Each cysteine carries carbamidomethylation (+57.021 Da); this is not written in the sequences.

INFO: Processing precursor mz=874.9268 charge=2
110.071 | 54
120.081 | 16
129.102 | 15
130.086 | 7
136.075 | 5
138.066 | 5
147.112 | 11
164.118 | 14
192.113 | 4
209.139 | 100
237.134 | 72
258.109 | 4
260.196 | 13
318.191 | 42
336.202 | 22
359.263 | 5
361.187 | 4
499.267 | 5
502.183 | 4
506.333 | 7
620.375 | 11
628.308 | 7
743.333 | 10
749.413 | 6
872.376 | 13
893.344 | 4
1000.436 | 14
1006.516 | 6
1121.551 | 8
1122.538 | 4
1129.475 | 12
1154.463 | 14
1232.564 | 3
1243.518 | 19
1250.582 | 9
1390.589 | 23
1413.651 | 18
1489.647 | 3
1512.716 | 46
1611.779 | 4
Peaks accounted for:
147.11: y1
260.20: y2
359.26: y3
506.33: y4
620.38: y5
749.41: y6
1006.52: y8
1121.55: y9
1250.58: y10
1413.65: y11
1512.72: y12
1611.78: y13
237.13: b2
336.20: b3
499.27: b4
628.31: b5
743.33: b6
872.38: b7
1000.44: b8
1129.48: b9
1243.52: b10
1390.59: b11
1489.65: b12
129.10: y1-H2O
130.09: y1-NH3
318.19: b3-H2O
209.14: a2
258.11: internal EQ
361.19: internal NFV
110.07: H immonium
120.08: F immonium
136.08: Y immonium
Suggested sequence: HVVYEDEQENFVLK
Confidence: confident, 99%
Precursor mass error: -1.5 ppm; Protein's organism: Mus musculus; Precursor neutral mass: 1747.839 Da

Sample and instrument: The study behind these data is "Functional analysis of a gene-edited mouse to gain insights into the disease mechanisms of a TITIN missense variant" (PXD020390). Species sampled: Mus musculus. Conditions of this sample: material: heart. Digest: trypsin. The mass spectrometer used for acquisition was Q Exactive.